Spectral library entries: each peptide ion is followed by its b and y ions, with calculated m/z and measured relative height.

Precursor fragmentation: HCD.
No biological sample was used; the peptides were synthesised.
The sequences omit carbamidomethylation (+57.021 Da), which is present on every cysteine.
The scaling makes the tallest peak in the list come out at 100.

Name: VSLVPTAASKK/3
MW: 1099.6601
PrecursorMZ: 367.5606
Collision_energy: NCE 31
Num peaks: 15
147.11 14 y_1
187.11 14 b_2
217.14 3 y_4²⁺
275.21 8 y_2
300.19 16 b_3
303.18 2 y_6²⁺
351.71 71 y_7²⁺
362.24 12 y_3
399.26 11 b_4
401.25 7 y_8²⁺
433.28 19 y_4
504.31 27 y_5
605.36 24 y_6
702.41 100 y_7
801.48 10 y_8

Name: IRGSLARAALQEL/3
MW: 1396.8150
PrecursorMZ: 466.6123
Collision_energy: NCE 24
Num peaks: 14
132.10 26 y_1
261.14 4 y_2
270.19 1 b_2
377.74 1 b_7²⁺
389.20 1 y_3
413.26 1 b_8²⁺
448.77 11 b_9²⁺
502.29 1 y_4
505.32 59 b_10²⁺
527.33 1 b_5
569.35 98 b_11²⁺
598.37 1 b_6
633.87 100 b_12²⁺
800.46 1 y_7

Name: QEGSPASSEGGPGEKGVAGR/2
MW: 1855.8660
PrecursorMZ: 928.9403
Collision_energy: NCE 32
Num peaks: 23
175.12 8 y_1
303.18 35 y_3
402.16 5 b_4
402.25 11 y_4
459.27 56 y_5
570.25 11 b_6
587.36 33 y_6
600.80 8 y_13²⁺
644.32 17 y_14²⁺
657.28 7 b_7
716.40 9 y_7
728.36 100 y_16²⁺
870.48 47 y_9
873.36 9 b_9
927.50 30 y_10
984.52 92 y_11
987.40 10 b_11
1113.56 41 y_12
1200.60 73 y_13
1287.63 63 y_14
1358.67 9 y_15
1455.72 33 y_16
1554.70 9 b_17

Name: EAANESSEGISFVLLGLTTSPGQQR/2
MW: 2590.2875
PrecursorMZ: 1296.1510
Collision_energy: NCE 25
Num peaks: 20
585.31 62 y_5
672.34 28 y_6
773.39 23 y_7
818.32 4 b_8
874.44 54 y_8
987.52 13 y_9
988.42 22 b_10
1044.54 100 y_10
1075.45 5 b_11
1157.63 42 y_11
1270.71 59 y_12
1321.59 21 b_13
1369.78 22 y_13
1434.67 16 b_14
1516.85 11 y_14
1547.76 17 b_15
1603.88 44 y_15
1717.86 12 b_17
1773.99 17 y_17
1990.06 3 y_19

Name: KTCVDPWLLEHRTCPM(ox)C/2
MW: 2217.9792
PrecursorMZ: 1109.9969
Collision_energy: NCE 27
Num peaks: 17
179.05 3 y_1
423.14 9 y_3
489.25 6 b_4
604.28 100 b_5
808.36 9 y_12²⁺
840.32 3 y_6
887.41 4 b_7
977.38 8 y_7
995.43 11 y_15²⁺
1000.49 10 b_8
1020.98 10 b_16²⁺
1045.95 9 y_16²⁺
1106.42 8 y_8
1113.58 8 b_9
1219.50 10 y_9
1242.62 9 b_10
1615.72 47 y_12

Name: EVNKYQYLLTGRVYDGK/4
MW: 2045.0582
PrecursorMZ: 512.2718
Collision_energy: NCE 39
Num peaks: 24
147.11 26 y_1
204.13 100 y_2
229.12 4 b_2
319.16 12 y_3
397.71 5 y_7²⁺
448.24 31 y_8²⁺
463.22 1 b_7²⁺
471.26 1 b_4
482.22 6 y_4
489.26 1 b_12³⁺
504.78 48 y_9²⁺
561.32 14 y_10²⁺
568.64 1 y_14³⁺
581.29 6 y_5
642.85 7 y_11²⁺
706.88 2 y_12²⁺
737.39 1 y_6
762.38 3 b_6
788.41 4 y_13²⁺
794.42 16 y_7
895.46 40 y_8
1008.55 19 y_9
1121.63 6 y_10
1284.69 5 y_11

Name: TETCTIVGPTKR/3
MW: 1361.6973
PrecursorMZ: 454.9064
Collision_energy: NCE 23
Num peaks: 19
175.12 1 y_1
231.10 25 b_2
251.16 2 y_4²⁺
279.67 5 y_5²⁺
329.21 4 y_6²⁺
332.15 2 b_3
385.75 1 y_7²⁺
404.26 1 y_3
436.27 3 y_8²⁺
501.31 3 y_4
516.29 11 y_9²⁺
558.34 11 y_5
566.81 100 y_10²⁺
593.22 2 b_5
631.33 10 y_11²⁺
657.40 8 y_6
706.31 2 b_6
770.49 1 y_7
871.54 2 y_8